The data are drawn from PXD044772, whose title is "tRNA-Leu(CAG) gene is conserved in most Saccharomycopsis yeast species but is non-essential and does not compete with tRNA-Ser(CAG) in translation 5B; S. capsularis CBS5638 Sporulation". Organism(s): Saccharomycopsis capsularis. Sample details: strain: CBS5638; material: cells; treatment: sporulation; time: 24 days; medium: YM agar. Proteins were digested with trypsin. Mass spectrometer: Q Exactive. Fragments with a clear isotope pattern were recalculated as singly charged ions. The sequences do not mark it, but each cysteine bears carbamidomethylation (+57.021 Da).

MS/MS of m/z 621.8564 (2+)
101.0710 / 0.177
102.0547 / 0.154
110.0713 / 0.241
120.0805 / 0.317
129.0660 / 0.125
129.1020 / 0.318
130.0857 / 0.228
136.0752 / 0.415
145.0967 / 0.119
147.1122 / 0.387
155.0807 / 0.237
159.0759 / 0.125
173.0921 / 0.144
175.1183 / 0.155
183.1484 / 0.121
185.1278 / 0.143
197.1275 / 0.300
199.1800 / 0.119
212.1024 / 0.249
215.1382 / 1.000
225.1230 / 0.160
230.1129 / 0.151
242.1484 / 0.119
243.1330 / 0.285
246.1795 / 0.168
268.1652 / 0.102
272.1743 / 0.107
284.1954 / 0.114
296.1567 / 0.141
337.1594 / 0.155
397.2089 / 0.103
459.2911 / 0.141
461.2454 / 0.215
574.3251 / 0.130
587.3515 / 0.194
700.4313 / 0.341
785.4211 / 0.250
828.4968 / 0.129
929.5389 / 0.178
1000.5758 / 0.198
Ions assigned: 147.1122 y1+, 246.1795 y2+, 459.2911 y4+, 587.3515 y5+, 700.4313 y6+, 828.4968 y7+, 929.5389 y8+, 1000.5758 y9+, 243.1330 b2+, 129.1020 y1-H2O+, 130.0857 y1-NH3+, 225.1230 b2-H2O+, 296.1567 b3-H2O+, 397.2089 b4-H2O+, 102.0547 a1+, 215.1382 a2+, 145.0967 internal-AT-CO, 155.0807 internal-AT-H2O, 173.0921 internal-AT, 185.1278 internal-LA, 212.1024 internal-TQ-H2O, 230.1129 internal-TQ, 242.1484 internal-QI, 101.0710 immonium Q
Top candidate: ELATQIQNVVK
Confidence: near certain, 99%
Runners-up: none in contention
Mass error: +0.2 ppm; Explained intensity: 65%; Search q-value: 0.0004